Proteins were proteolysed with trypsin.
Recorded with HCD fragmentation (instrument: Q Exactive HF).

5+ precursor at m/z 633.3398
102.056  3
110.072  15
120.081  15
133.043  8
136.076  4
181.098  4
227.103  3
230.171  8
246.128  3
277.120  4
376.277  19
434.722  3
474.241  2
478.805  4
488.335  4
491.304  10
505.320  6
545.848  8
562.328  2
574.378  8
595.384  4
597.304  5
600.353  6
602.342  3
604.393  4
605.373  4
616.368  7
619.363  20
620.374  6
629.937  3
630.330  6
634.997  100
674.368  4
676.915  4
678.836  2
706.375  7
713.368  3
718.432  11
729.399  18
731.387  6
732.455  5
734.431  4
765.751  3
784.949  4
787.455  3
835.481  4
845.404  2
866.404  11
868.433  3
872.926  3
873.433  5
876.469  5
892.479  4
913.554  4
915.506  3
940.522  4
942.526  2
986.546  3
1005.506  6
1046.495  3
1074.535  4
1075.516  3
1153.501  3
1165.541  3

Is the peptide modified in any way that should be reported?
Yes, as follows: a TMT 6/10/11-plex tag on the N-terminus, deamidation on N2, a TMT 6/10/11-plex tag on K20 and a TMT 6/10/11-plex tag on K21.

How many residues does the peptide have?
21 amino acid residues.

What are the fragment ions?
376.277 = y1+, 488.335 = y4++, 545.848 = y5++, 595.384 = y6++, 676.915 = y7++, 734.431 = y8++, 784.949 = y9++, 835.481 = y10++, 765.751 = y15+++, 474.241 = b2+, 630.330 = b4+, 868.433 = b6+, 434.722 = b6++, 597.304 = b9++, 678.836 = b10++, 713.368 = b5-H2O+, 629.937 = p-NH3^5, 102.056 = immonium E, 110.072 = immonium H, 136.076 = immonium Y, 230.171 = cleaved tag

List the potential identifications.
(tmt)-EN(deam)GVTHPIDYHTTDYVDEIK(tmt)K(tmt)
Probability: 95%